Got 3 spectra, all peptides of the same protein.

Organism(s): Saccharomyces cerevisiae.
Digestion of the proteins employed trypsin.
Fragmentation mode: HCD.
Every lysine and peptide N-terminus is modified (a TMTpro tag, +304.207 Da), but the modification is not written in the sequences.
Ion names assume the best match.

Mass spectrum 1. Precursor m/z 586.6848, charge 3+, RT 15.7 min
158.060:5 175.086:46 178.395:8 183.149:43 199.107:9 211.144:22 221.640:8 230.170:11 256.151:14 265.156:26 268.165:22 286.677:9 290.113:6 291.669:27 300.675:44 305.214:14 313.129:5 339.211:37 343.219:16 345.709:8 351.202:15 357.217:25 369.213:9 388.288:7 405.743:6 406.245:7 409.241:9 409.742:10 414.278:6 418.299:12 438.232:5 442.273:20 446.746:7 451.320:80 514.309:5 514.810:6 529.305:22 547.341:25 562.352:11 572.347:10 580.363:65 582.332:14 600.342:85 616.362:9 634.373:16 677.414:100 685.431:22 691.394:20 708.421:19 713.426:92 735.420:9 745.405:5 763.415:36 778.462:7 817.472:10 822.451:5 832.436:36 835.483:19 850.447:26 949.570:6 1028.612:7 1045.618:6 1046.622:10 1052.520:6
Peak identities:
451.320: y1
580.363: y2
677.414: y3
339.211: y3++
778.462: y4
835.483: y5
1045.618: y7
442.273: b1
221.640: b1++
529.305: b2
265.156: b2++
600.342: b3
300.675: b3++
713.426: b4
357.217: b4++
405.743: b5++
562.352: y2-H2O
817.472: y5-H2O
409.241: y5-H2O++
514.309: y7-H2O++
256.151: b2-H2O++
582.332: b3-H2O
291.669: b3-H2O++
414.278: a1
572.347: a3
685.431: a4
183.149: IP-CO internal
199.107: TP internal
211.144: IP internal
268.165: PLG internal
369.213: SAIP internal
305.214: whole tag
514.810: y7-H2O++ isotope
Possible identities:
- HSAIPLGTPEK - 0.99

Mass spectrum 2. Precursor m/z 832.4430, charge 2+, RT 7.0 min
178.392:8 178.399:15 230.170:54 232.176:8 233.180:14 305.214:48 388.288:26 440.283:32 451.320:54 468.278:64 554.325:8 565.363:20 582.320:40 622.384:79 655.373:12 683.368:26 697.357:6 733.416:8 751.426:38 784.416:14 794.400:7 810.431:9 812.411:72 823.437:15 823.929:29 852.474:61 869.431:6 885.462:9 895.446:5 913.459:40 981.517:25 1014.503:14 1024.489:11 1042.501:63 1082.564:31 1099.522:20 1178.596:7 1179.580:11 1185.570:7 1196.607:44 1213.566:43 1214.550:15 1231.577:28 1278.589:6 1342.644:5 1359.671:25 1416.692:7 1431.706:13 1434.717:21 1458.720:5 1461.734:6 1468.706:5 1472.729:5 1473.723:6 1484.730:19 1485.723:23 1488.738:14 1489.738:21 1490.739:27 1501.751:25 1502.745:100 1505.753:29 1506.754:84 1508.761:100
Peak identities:
451.320: y1
565.363: y2
622.384: y3
751.426: y4
852.474: y5
981.517: y6
1082.564: y7
1196.607: y8
468.278: b1
582.320: b2
683.368: b3
812.411: b4
913.459: b5
1042.501: b6
1099.522: b7
1213.566: b8
733.416: y4-H2O
1178.596: y8-H2O
1179.580: y8-NH3
794.400: b4-H2O
895.446: b5-H2O
1024.489: b6-H2O
440.283: a1
554.325: a2
655.373: a3
784.416: a4
885.462: a5
1014.503: a6
1185.570: a8
823.437: p-H2O++
823.929: p-NH3++
305.214: whole tag
Possible identities:
- YNTETEGNK - 0.99

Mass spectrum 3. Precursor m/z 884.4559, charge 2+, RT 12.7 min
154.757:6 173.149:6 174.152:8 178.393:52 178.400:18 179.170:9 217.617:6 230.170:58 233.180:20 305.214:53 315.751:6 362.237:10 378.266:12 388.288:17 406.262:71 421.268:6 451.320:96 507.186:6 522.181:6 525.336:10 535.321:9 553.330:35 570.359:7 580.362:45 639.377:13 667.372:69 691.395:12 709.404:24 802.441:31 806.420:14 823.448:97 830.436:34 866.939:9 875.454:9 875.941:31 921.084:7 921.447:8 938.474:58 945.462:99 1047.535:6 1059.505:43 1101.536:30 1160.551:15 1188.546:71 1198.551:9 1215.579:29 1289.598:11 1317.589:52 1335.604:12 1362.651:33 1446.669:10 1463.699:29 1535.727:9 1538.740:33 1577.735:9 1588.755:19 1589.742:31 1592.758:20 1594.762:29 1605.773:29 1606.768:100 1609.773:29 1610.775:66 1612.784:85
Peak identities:
451.320: y1
580.362: y2
709.404: y3
823.448: y4
938.474: y5
1101.536: y6
1215.579: y7
1362.651: y8
406.262: b1
553.330: b2
667.372: b3
830.436: b4
945.462: b5
1059.505: b6
1188.546: b7
1317.589: b8
691.395: y3-H2O
806.420: y4-NH3
921.447: y5-NH3
1198.551: y7-NH3
535.321: b2-H2O
378.266: a1
525.336: a2
639.377: a3
802.441: a4
1160.551: a7
1289.598: a8
875.454: p-H2O++
875.941: p-NH3++
507.186: NYDN internal
522.181: YDNE internal
305.214: whole tag
Possible identities:
- TFNYDNEEK - 0.99

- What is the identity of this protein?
  Eisosome protein SEG1 (SEG1, Q04279).

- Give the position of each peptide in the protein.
  TFNYDNEEK (383-391), HSAIPLGTPEK (668-678), YNTETEGNK (832-840).

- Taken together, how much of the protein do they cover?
  They account for 29 of the protein's 960 residues (3%).